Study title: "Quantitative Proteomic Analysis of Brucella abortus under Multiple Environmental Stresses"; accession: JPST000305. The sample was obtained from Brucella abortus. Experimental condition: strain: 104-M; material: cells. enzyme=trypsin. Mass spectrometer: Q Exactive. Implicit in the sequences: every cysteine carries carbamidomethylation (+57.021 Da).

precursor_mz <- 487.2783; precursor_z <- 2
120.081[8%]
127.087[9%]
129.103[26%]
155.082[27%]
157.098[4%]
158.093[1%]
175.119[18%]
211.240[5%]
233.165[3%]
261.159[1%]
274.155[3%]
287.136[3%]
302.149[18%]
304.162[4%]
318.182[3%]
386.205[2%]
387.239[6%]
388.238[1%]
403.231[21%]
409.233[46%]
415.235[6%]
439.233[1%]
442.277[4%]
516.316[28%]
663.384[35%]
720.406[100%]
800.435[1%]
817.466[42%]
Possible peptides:
1. GVPGFIVER	confident
Monoisotopic mass: 972.5393 Da
Mass error: +2.9 ppm
Matched intensity: 95%
Cleavages seen: 7 of 8
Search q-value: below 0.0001
Protein: Catalase (katA, P0A327)
Residues: 450-458
Neutral mass: 972.542 Da
Fragment matches:
immonium F	120.081
PG-CO internal	127.087
a2	129.103
PG internal	155.082
b2	157.098
y1-NH3	158.093
y1	175.119
FI-CO internal	233.165
FI internal	261.159
y2-NH3	287.136
PGF internal	302.149
y2	304.162
GFI internal	318.182
y3-NH3	386.205
y3	403.231
y7^2	409.233
PGFI internal	415.235
y4	516.316
y5	663.384
y6	720.406
y7-NH3	800.435
y7	817.466